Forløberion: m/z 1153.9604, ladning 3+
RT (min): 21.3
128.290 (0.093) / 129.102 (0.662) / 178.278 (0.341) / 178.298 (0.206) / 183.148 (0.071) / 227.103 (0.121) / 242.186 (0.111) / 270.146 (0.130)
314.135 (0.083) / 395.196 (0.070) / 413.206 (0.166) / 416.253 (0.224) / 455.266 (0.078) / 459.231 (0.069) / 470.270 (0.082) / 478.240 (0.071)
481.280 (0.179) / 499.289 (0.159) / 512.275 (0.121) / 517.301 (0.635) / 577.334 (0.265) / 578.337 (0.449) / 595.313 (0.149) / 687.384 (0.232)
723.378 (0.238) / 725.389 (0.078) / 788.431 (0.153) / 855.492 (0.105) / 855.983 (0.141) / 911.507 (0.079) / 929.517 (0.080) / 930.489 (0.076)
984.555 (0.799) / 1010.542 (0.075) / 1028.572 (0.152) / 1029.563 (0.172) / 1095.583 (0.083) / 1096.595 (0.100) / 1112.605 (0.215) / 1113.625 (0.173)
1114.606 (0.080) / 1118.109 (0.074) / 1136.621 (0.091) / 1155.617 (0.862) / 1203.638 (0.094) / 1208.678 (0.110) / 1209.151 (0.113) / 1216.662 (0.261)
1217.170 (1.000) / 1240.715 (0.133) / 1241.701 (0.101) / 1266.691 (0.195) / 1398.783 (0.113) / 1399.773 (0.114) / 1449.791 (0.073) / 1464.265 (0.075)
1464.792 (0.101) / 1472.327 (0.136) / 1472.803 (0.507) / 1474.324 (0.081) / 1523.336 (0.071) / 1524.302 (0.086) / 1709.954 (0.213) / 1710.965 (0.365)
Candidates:
* SSIKTPESVVPTGPELQPLTSAKQPVTPNLTSR, probability 90%
Modifications: none
Mass error: -0.8 ppm
Bond coverage: 10 of 32
From protein: Mediator of DNA damage checkpoint protein 1 (Mdc1, Q5PSV9)
Location: 1208-1240
Order not shown by the fragments: S1-K4, P6-V10, P11-Q17, P18-T20, S21-A22, P25-V26, P28-R33
Assignments: b3-H2O 270.146, internal PES 314.135, internal PESV 413.206, b4 416.253, b5-H2O 499.289, internal PESVV 512.275, b5 517.301, internal PTGPEL 595.313, y6 687.384, b7-H2O 725.389, y7 788.431, y16²⁺ 855.492, y9 984.555, b10 1028.572, y10-NH3 1095.583, y10-NH3 iso1 1096.595, y10 1112.605, b12-H2O 1208.678, y23²⁺ 1216.662, y11 1240.715, y13 1398.783, y16 1709.954, y16 iso1 1710.965

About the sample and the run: The sample derives from Mus musculus. Sample conditions: material: chromatoid body from testis; genotype: control (Smg6 floxed, Ngn3-Cre negative); extract: DDX4 immunoprecipitation (chromatoid body isolation). Proteolytic enzyme: trypsin. Fragmentation was carried out by HCD, with LTQ Orbitrap Elite as the instrument.